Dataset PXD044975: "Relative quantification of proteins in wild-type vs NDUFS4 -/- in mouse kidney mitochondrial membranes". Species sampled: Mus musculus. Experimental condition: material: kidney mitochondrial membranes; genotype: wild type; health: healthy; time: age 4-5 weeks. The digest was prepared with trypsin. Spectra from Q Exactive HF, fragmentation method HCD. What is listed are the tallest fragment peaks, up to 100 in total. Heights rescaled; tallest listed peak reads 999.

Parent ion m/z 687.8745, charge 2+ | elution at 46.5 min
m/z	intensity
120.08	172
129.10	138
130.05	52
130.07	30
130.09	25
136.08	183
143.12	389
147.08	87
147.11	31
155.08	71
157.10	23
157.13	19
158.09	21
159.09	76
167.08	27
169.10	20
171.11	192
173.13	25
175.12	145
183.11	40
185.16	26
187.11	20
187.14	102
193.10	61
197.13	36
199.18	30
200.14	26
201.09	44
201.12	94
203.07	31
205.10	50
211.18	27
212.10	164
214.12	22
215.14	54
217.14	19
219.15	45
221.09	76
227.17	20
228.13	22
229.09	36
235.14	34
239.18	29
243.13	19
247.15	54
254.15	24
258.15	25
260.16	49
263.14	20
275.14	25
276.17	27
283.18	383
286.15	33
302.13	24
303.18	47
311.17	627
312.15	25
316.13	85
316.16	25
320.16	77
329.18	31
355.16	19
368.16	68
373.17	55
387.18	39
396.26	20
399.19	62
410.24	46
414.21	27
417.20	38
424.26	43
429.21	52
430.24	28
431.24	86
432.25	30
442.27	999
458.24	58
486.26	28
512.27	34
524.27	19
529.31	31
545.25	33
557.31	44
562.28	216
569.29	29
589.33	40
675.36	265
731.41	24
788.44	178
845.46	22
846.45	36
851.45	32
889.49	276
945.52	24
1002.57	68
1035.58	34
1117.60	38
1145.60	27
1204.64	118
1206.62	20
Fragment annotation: 175.12 (y1 +R) | 303.18 (y2 +Q) | 431.24 (y3 +Q) | 562.28 (y4 +M) | 675.36 (y5 +L) | 788.44 (y6 +L) | 889.49 (y7 +T) | 1002.57 (y8 +L) | 1117.60 (y9 +D) | 1204.64 (y10 +S) | 171.11 (b2 +AV) | 258.15 (b3 +S) | 373.17 (b4 +D) | 486.26 (b5 +L) | 158.09 (y1-NH3) | 286.15 (y2-NH3) | 414.21 (y3-NH3) | 545.25 (y4-NH3) | 355.16 (b4-H2O) | 569.29 (b6-H2O) | 143.12 (a2) | 302.13 (internal-VSD) | 417.20 (internal-SDLT)
Peptide call: AVSDLTLLMQQR - 99%
Modifications: none; Theoretical neutral mass: 1373.7337 Da; Precursor mass error: +0.6 ppm; Share of listed intensity explained: 30%; Cleavages seen: 10 of 11; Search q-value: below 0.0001; Protein match: Cytochrome P450 4B1 (Cyp4b1, Q64462); Position in protein: 214-225; Taxon: Mus musculus; Specificity: one end was not made by the enzyme; Stretches of unproven order: A1-V2